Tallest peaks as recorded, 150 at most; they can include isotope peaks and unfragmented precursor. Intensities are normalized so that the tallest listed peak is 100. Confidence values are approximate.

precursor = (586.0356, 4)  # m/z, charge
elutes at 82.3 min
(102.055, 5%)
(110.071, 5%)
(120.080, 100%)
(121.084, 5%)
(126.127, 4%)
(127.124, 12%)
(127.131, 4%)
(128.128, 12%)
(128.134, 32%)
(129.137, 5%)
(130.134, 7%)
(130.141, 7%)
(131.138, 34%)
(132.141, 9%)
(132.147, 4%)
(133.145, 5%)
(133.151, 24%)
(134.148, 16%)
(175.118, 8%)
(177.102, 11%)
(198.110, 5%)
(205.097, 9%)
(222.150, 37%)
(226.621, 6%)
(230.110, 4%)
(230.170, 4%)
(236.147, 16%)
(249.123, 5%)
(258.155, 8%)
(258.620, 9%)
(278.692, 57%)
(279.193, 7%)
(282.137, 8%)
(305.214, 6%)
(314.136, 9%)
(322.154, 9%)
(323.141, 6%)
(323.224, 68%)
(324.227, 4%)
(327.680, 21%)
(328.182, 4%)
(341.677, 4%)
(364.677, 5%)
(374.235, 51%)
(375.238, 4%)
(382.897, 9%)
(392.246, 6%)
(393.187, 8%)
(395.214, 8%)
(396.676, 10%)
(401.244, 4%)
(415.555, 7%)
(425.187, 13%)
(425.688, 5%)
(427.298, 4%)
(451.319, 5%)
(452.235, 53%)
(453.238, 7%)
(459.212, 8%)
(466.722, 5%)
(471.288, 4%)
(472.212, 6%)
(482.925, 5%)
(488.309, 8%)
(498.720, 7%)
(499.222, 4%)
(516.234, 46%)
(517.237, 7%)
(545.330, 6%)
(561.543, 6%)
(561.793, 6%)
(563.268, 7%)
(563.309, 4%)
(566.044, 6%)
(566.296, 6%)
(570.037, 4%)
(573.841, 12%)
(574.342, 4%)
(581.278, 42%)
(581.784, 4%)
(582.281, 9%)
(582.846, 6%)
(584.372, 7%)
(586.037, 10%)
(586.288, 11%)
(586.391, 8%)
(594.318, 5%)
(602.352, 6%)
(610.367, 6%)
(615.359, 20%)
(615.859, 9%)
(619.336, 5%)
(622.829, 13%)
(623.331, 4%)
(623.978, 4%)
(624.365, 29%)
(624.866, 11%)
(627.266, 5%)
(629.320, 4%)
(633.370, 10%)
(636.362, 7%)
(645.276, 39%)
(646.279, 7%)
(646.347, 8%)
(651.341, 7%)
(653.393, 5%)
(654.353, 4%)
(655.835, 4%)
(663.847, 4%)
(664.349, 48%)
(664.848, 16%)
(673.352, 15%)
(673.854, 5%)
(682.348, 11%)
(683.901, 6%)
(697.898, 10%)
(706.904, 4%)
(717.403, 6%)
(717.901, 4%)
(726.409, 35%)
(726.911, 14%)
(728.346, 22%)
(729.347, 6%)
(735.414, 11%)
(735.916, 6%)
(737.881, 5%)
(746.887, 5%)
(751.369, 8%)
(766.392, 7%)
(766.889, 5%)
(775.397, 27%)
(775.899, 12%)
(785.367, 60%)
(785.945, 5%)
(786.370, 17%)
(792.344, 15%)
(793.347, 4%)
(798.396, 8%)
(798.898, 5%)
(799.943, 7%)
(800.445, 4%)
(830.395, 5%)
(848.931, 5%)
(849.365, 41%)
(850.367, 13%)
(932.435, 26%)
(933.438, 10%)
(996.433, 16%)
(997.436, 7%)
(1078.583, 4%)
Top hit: no confident match

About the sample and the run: The sample: fraction: 1. The proteins were cleaved with trypsin. Fragmentation used: HCD.